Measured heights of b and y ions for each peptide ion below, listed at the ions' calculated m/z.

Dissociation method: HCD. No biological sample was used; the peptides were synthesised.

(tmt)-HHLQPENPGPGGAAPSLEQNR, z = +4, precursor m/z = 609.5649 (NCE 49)
175.119	49	y(1)
252.648	22	b(2)^2
289.162	5	y(2)
309.190	16	b(3)^2
330.177	3	y(5)^2
367.229	73	b(1)
373.219	72	b(4)^2
417.220	16	y(3)
486.267	19	b(6)^2
504.288	81	b(2)
543.288	53	b(7)^2
546.263	10	y(4)
591.815	4	b(8)^2
617.372	63	b(3)
620.325	8	b(9)^2
659.347	18	y(5)
745.431	100	b(4)
746.379	46	y(6)
843.432	54	y(7)
845.437	6	b(15)^2
914.469	7	y(8)
971.526	7	b(6)
1042.528	3	y(10)
1085.569	13	b(7)

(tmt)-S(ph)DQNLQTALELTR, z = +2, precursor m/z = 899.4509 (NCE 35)
175.119	100	y(1)
276.167	20	y(2)
389.251	70	y(3)
397.169	78	b(1)
512.195	64	b(2)
518.293	42	y(4)
631.377	26	y(5)
702.414	32	y(6)
754.297	37	b(4)
803.462	46	y(7)
931.521	51	y(8)
995.440	12	b(6)
1044.605	38	y(9)
1158.648	32	y(10)
1286.706	73	y(11)
1401.733	43	y(12)

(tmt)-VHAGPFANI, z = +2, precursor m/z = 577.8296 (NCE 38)
132.102	4	y(1)
246.145	13	y(2)
297.682	93	b(4)^2
329.239	29	b(1)
346.208	41	b(5)^2
419.742	99	b(6)^2
455.261	43	b(7)^2
466.298	64	b(2)
512.282	19	b(8)^2
537.335	41	b(3)
561.303	2	y(5)
594.356	100	b(4)
691.409	1	b(5)
838.477	9	b(6)
909.514	7	b(7)
1023.557	2	b(8)

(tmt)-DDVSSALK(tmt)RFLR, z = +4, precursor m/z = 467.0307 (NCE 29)
175.119	13	y(1)
288.203	2	y(2)
345.197	6	b(1)
354.576	2	y(6)^3
378.255	2	y(7)^3
407.266	2	y(8)^3
435.271	3	y(3)
436.277	7	y(9)^3
460.224	63	b(2)
469.300	100	y(10)^3
477.617	6	b(9)^3
507.642	12	y(11)^3
526.640	5	b(10)^3
559.292	13	b(3)
564.335	18	b(11)^3
566.879	2	y(7)^2
610.395	3	y(8)^2
646.325	4	b(4)
653.911	7	y(9)^2
733.357	3	b(5)
804.394	3	b(6)

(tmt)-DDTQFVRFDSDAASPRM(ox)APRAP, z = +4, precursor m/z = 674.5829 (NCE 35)
116.071	18	y(1)
187.108	6	y(2)
345.197	6	b(1)
440.262	12	y(4)
460.224	32	b(2)
511.299	12	y(5)
546.288	9	b(7)^2
561.272	6	b(3)
570.801	29	y(11)^2
619.822	6	b(8)^2
628.314	15	y(12)^2
658.334	29	y(6)
671.830	9	y(13)^2
677.335	44	b(9)^2
679.999	9	b(16)^3
689.330	24	b(4)
729.344	6	y(14)^2
746.036	6	y(20)^3
752.690	6	b(18)^3
778.365	100	b(11)^2
785.041	3	b(19)^3
802.878	6	y(15)^2
813.883	29	b(12)^2
836.399	15	b(5)
849.402	24	b(13)^2
892.918	9	b(14)^2
935.467	3	b(6)

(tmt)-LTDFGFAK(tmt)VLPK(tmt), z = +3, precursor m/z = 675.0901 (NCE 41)
343.254	22	b(1)
376.276	19	y(1)
444.302	8	b(2)
473.328	100	y(2)
521.873	6	y(5)^2
557.392	6	y(6)^2
559.329	47	b(3)
586.413	21	y(3)
630.926	3	y(7)^2
659.437	6	y(8)^2
669.895	35	b(8)^2
685.481	11	y(4)
706.397	8	b(4)
719.429	24	b(9)^2
732.971	17	y(9)^2
763.419	15	b(5)
775.971	14	b(10)^2
790.484	3	y(10)^2
841.008	10	y(11)^2
910.487	15	b(6)
981.524	12	b(7)
1042.739	2	y(5)
1113.776	2	y(6)
1317.866	1	y(8)
1338.782	3	b(8)
1437.851	2	b(9)
1550.935	2	b(10)

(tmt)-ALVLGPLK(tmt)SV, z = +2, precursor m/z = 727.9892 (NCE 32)
301.207	48	b(1)
414.291	71	b(2)
513.360	100	b(3)
562.376	15	y(3)
577.889	2	y(9)^2
625.934	56	b(8)^2
626.444	99	b(4)
669.450	30	b(9)^2
683.465	40	b(5)
772.513	43	y(5)
829.534	86	y(6)
893.602	7	b(7)
942.619	57	y(7)
1041.687	24	y(8)
1154.771	20	y(9)

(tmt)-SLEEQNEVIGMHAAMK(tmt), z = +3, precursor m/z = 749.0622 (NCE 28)
376.276	20	y(1)
393.728	80	y(5)^2
487.759	60	y(7)^2
507.316	40	y(2)
544.301	40	y(8)^2
578.353	80	y(3)
649.390	100	y(4)
786.449	60	y(5)
798.898	60	b(12)^2
816.430	20	b(5)
834.417	60	b(13)^2
869.935	20	b(14)^2
974.511	40	y(7)
1059.516	40	b(7)
1158.584	20	b(8)

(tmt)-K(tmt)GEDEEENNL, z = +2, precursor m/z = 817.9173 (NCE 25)
246.145	4	y(2)
360.188	4	y(3)
489.230	2	y(4)
509.284	10	b(5)^2
573.806	16	b(6)^2
587.428	5	b(1)
638.327	28	b(7)^2
695.349	42	b(8)^2
747.316	5	y(6)
752.370	100	b(9)^2
773.492	4	b(3)
888.519	13	b(4)
1017.562	3	b(5)
1146.604	5	b(6)
1275.647	7	b(7)
1389.690	3	b(8)

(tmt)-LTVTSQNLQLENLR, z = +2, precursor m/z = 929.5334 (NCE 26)
175.119	37	y(1)
288.203	9	y(2)
343.254	100	b(1)
402.246	37	y(3)
444.302	53	b(2)
531.289	13	y(4)
543.370	58	b(3)
644.418	31	b(4)
731.450	11	b(5)
772.431	12	y(6)
859.509	12	b(6)
885.515	8	y(7)
973.552	14	b(7)
999.558	10	y(8)
1127.617	7	y(9)
1214.649	22	y(10)
1315.696	20	y(11)
1327.778	3	b(10)
1456.821	4	b(11)

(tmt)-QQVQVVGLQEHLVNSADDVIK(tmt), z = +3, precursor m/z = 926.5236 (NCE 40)
358.229	24	b(1)
376.276	80	y(1)
486.287	41	b(2)
489.360	33	y(2)
585.356	39	b(3)
588.428	32	y(3)
703.455	22	y(4)
713.414	90	b(4)
738.412	13	b(11)^2
794.954	3	b(12)^2
812.483	100	b(5)
818.482	10	y(5)
844.488	3	b(13)^2
889.519	9	y(6)
901.510	3	b(14)^2
911.551	51	b(6)
968.573	65	b(7)
976.551	13	y(7)
1081.657	25	b(8)
1090.594	18	y(8)
1189.663	15	y(9)
1209.715	19	b(9)
1302.747	6	y(10)
1338.758	29	b(10)